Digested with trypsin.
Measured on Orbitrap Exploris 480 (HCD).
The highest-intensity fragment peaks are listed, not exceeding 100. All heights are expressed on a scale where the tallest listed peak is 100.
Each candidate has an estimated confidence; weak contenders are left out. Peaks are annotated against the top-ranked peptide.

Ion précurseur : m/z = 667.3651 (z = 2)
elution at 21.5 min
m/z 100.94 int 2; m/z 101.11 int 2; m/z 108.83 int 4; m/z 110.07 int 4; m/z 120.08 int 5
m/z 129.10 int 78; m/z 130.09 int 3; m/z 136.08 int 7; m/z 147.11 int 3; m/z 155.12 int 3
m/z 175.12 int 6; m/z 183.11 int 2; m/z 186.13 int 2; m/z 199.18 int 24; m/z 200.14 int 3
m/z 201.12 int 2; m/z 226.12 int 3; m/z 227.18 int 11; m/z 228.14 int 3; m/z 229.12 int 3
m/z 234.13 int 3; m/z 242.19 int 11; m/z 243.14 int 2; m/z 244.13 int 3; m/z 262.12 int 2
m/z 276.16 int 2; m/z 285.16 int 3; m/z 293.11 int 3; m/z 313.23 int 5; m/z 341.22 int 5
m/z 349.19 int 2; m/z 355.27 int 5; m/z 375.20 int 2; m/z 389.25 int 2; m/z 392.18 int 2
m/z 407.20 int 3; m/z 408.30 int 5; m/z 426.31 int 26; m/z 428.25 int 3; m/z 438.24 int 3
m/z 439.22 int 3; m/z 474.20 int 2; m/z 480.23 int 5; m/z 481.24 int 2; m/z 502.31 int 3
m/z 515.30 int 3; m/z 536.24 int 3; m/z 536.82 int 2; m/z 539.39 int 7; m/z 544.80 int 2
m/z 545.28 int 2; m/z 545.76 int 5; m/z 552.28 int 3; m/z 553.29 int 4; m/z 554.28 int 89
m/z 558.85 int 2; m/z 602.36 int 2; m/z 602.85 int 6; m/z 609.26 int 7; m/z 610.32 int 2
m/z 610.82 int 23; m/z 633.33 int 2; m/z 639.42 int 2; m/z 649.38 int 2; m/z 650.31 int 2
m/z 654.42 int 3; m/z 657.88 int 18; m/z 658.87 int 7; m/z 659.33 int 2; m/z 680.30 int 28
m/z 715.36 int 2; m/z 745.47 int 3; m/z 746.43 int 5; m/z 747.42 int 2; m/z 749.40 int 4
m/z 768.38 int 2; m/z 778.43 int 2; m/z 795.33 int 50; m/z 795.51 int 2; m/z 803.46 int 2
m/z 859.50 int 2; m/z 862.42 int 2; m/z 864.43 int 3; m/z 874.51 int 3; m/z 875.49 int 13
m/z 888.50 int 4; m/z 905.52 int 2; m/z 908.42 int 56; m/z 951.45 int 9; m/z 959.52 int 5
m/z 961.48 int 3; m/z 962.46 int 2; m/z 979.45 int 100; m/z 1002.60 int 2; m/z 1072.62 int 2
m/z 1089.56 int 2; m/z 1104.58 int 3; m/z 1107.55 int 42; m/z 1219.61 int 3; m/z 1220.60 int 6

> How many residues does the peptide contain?
Its length is 12 residues.

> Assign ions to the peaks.
y1 175.12
y3 349.19
y5 609.26
y6 680.30
y7 795.33
y8 908.42
y9 979.45
y10 1107.55
y10²⁺ 554.28
y11²⁺ 610.82
b2 227.18
b3 355.27
b4 426.31
b5 539.39
b6 654.42
y10-NH3²⁺ 545.76
b4-H2O 408.30
a2 199.18
internal KA 200.14
internal ID-CO 201.12
internal ID 229.12
internal LK 242.19
internal LKA 313.23
immonium K 101.11

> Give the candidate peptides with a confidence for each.
ILKAIDAEMSSR
How sure: firm

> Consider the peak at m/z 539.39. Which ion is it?
m/z: 539.39 | Ion: b5 | Description: the first 5 residues (ILKAI), charge 1+

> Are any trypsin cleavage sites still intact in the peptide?
Uncut after K3; total 1.